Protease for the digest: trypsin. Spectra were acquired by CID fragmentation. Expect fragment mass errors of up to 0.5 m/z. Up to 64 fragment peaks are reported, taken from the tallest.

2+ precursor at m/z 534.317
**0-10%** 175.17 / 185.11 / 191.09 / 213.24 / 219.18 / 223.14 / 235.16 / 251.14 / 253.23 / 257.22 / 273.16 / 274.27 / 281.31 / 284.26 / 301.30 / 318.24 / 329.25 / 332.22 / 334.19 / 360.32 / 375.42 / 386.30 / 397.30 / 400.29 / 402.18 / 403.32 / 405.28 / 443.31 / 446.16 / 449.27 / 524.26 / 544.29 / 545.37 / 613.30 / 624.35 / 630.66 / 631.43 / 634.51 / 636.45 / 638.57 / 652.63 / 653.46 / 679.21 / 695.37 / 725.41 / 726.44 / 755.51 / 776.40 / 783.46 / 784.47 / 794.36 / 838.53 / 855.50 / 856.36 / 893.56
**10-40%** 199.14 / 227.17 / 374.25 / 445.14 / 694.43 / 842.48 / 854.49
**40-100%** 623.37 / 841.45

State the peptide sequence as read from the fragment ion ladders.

The precursor ion (m/z 534.317, charge 2+) has a neutral mass of 1066.619 Da.

y ladder, read from the C-terminal end, beginning with water plus a proton (19.018):
y1 175.17: +156.15 = R
y2 274.27: +99.10 = V
y4 524.26: +249.99 = a gap, perhaps H + L/I, or S + Y
y5 623.37: +99.11 = V
y6 694.43: +71.06 = A
y7 841.45: +147.02 = F
Step from the last y ion to MH+: 226.18 = a gap, perhaps E + P, or L/I + L/I

With a proton (1.007) as the starting point, the b ladder from the N-terminus reads:
b2 227.17: +226.16 = a gap, perhaps E + P, or L/I + L/I
b3 374.25: +147.08 = F
b4 445.14: +70.89 = A
b5 544.29: +99.15 = V
b6 631.43: +87.14 = S
b8 893.56: +262.13 = a gap, perhaps D + F, or D + M(+15.99), or M + M, or V + Y
Spacing between the final b ion and MH+ minus water: 156.06 = R

Between the cleavages of b 631.43 and y 274.27, by the precursor mass: 162.93 = Y

Together the steps give (226.16 Da)FAVSYVR, with each open stretch written as its mass.

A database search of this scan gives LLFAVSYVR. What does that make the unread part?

Gap 226.16 -> LL (226.168)
Calculated mass 1066.618 Da; observed 1066.619 Da.

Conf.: almost certain, 99%
Fragment ions: y7 at 841.45 | y5 at 623.37 | y6 at 694.43 | b4 at 445.14 | b2 at 227.17 | y7 isotope at 842.48 | a2 at 199.14 | b3 at 374.25 | b5 at 544.29 | b6 at 631.43 | y5 isotope at 624.35 | y6 isotope at 695.37 | y4 at 524.26 | y1 at 175.17 | b4 isotope at 446.16 | y2 at 274.27 | b6-H2O at 613.30 | b8 at 893.56 | y2-NH3 at 257.22 | b3 isotope at 375.42 | b5 isotope at 545.37